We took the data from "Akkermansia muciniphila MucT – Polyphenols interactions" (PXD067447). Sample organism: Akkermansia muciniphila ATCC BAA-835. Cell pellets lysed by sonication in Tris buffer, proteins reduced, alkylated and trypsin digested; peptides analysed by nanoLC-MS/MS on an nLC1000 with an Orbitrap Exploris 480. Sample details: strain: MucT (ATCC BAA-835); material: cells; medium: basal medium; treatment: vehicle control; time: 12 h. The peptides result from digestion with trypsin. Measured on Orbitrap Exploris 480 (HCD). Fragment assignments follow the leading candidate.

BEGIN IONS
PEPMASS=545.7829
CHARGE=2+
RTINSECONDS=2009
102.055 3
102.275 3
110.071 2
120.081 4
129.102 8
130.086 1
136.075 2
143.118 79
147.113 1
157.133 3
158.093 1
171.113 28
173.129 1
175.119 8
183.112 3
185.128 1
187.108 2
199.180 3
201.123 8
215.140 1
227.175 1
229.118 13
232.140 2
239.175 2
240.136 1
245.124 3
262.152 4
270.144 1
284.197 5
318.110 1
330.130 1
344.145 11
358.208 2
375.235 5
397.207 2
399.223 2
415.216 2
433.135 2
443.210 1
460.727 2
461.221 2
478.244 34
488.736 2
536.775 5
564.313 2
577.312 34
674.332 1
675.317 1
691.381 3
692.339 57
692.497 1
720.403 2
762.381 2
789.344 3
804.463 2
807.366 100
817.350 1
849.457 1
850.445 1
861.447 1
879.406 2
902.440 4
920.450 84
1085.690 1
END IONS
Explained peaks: y1 at 175.119, y2 at 262.152, y3 at 375.235, y4 at 478.244, y5 at 577.312, y6 at 692.339, y7 at 807.366, y8 at 920.450, y8^2+ at 460.727, b2 at 171.113, b3 at 284.197, b4 at 399.223, y1-NH3 at 158.093, y2-NH3 at 245.124, y3-NH3 at 358.208, y4-NH3 at 461.221, y6-H2O at 674.332, y6-NH3 at 675.317, y8-H2O at 902.440, a2 at 143.118, precursor-H2O^2+ at 536.775, internal LS-CO at 173.129, internal LS-H2O at 183.112, internal IL-CO at 199.180, internal LS at 201.123, internal IL at 227.175, internal LD at 229.118, internal DVC at 318.110, internal DDV at 330.130, internal LDD at 344.145, internal DDVC at 433.135
Suggested sequence: GILDDVCLSR, probability 0.99
Modifications: none
Theoretical neutral mass: 1089.5488 Da
Precursor error: +2.2 ppm
Explained intensity: 88%
Bonds covered: 8 of 9
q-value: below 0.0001
Protein: Serine acetyltransferase (Amuc_0527, B2UNZ5)
Protein positions: 55-64